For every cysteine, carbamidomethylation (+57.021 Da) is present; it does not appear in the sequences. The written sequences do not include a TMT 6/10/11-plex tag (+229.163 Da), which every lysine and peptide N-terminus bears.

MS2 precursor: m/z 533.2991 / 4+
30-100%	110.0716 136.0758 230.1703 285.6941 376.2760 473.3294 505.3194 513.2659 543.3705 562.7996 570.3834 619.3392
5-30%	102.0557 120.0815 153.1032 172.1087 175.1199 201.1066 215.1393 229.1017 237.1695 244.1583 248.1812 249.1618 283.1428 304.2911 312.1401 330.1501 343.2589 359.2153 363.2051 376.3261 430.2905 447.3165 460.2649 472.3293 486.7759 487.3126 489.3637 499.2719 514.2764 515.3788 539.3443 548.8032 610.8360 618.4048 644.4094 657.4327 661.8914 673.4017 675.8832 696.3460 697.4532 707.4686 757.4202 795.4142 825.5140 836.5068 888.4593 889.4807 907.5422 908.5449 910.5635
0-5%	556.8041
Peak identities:
  376.28 y1+
  473.33 y2+
  237.17 y2++
  570.38 y3+
  285.69 y3++
  343.26 b1+
  430.29 b2+
  543.37 b3+
  697.45 b5+
  825.51 b6+
  908.54 b7-CH4SO+
  515.38 a3+
  283.14 internal-PGQ
  312.14 internal-TPM-H2O
  330.15 internal-TPM
  230.17 tag ion
Peptide call: ISLPGQM(ox)TGTPMTPPK
Estimated confidence: 65%
Other candidates: ISLPGQMTGTPM(ox)TPPK (30%)
Protein: Golgi reassembly stacking protein 2 (Gorasp2, A0A8I6A616) | Residues: 213-228

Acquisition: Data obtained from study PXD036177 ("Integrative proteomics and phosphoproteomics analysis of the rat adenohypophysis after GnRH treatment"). Origin (species): Rattus norvegicus. Sample conditions: material: adenohypophysis; multiplexed conditions: negative control and GnRH (gonadorelin) treated. Cleavage enzyme: trypsin. The fragmentation method was HCD, and the measurements were made on Q Exactive HF.